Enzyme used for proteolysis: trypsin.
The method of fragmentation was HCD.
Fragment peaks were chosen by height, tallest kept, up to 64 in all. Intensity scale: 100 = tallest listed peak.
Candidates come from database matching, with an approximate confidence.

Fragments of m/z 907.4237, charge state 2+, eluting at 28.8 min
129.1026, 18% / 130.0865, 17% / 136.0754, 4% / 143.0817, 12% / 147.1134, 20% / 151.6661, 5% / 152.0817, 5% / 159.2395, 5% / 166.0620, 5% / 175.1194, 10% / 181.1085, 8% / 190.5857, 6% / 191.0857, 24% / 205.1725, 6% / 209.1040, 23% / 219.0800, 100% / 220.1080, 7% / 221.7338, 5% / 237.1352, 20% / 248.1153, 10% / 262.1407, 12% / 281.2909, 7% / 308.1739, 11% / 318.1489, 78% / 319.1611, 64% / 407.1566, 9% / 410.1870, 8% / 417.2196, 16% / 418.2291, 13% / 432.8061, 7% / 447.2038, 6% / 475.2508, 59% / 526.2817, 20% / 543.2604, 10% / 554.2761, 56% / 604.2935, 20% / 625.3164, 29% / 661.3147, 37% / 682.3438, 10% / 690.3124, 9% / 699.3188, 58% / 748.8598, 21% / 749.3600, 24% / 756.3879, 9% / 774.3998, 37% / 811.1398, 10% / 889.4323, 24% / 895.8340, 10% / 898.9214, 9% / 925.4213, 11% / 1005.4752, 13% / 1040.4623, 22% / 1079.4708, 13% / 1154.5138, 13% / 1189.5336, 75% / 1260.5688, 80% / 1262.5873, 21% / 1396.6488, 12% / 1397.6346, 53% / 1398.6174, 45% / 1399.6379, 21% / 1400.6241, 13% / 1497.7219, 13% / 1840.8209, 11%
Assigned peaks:
m/z 129.1026: y1-H2O
m/z 130.0865: y1-NH3
m/z 147.1134: y1
m/z 181.1085: internal HA-CO
m/z 191.0857: a2
m/z 209.1040: internal HA
m/z 219.0800: b2
m/z 237.1352: internal VH
m/z 262.1407: y2
m/z 308.1739: internal VHA
m/z 318.1489: b3
m/z 319.1611: y3
m/z 417.2196: b4
m/z 418.2291: y4
m/z 475.2508: y5
m/z 526.2817: a5
m/z 554.2761: b5
m/z 604.2935: y6
m/z 625.3164: b6
m/z 661.3147: y7
m/z 682.3438: b7
m/z 690.3124: y14-H2O^2+
m/z 699.3188: y14^2+
m/z 748.8598: y15^2+
m/z 749.3600: y15^2+ M+1
m/z 756.3879: y8-H2O
m/z 774.3998: y8
m/z 889.4323: y9
m/z 898.9214: precursor-NH3^2+
m/z 925.4213: b9
m/z 1040.4623: b10
m/z 1189.5336: y12
m/z 1260.5688: y13
m/z 1397.6346: y14
Matches:
1) SMVVHAGQDDLGEGVGDK | 99%
PTMs: none
Formula: C74H120N22O29S
Mass error: +0.9 ppm
Cleavages seen: 15 of 17
Measured neutral mass: 1812.833 Da
Order taken from the database: S1-M2, Q8-D9